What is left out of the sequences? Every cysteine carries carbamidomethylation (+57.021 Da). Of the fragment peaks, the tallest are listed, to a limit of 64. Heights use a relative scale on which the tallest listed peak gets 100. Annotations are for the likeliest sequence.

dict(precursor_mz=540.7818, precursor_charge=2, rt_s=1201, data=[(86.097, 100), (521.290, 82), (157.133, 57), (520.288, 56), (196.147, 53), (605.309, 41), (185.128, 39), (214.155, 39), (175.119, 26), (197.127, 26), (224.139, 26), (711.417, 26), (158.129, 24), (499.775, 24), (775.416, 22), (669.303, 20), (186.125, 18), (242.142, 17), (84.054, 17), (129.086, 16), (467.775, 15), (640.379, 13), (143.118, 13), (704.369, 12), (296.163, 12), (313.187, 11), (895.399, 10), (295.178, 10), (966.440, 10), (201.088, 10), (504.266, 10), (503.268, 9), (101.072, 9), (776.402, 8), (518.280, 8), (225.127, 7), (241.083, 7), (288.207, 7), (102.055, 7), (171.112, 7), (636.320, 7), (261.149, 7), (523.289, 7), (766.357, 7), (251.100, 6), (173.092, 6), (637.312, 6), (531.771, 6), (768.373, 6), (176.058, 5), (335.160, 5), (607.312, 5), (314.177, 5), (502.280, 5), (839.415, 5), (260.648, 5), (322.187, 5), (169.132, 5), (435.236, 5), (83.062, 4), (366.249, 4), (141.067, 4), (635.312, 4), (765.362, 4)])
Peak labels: 86.097 is immonium L/I, 101.072 is a1, 175.119 is y1, 214.155 is a2, 224.139 is b2-H2O, 225.127 is b2-NH3, 288.207 is y2, 295.178 is b3-H2O, 296.163 is b3-NH3, 313.187 is b3, 335.160 is y5^2, 435.236 is y3, 531.771 is prec-H2O^2, 605.309 is y5-CH4SO, 669.303 is y5, 768.373 is y6, 775.416 is y7-CH4SO, 839.415 is y7
Best candidate: QLAVSM(+15.99)M(+15.99)IR (confidence 99%)
Mass error: +2.1 ppm; Matched intensity: 34%; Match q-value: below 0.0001; Source protein: Aminopeptidase (pepN, A0A0H2ZN13); Location: 638-646; Organism: Streptococcus pneumoniae; Precursor neutral mass: 1079.549 Da

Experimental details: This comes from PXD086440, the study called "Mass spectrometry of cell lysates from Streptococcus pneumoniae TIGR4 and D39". The study's record names Streptococcus pneumoniae TIGR4 and Streptococcus pneumoniae D39. Filtered lysates separated on Superdex 75 SEC; fractions 4-5 concentrated (10 kDa cutoff), run on 12% SDS-PAGE, Coomassie-stained bands excised and trypsin-digested; LC-MS/MS on Q Exactive HF. Experimental condition: strain: TIGR4; genotype: wild type; material: cell lysate; extract: size-exclusion fractions 4-5, >10 kDa, SDS-PAGE band. Digestion of the proteins employed trypsin. The instrument in this experiment was Q Exactive HF.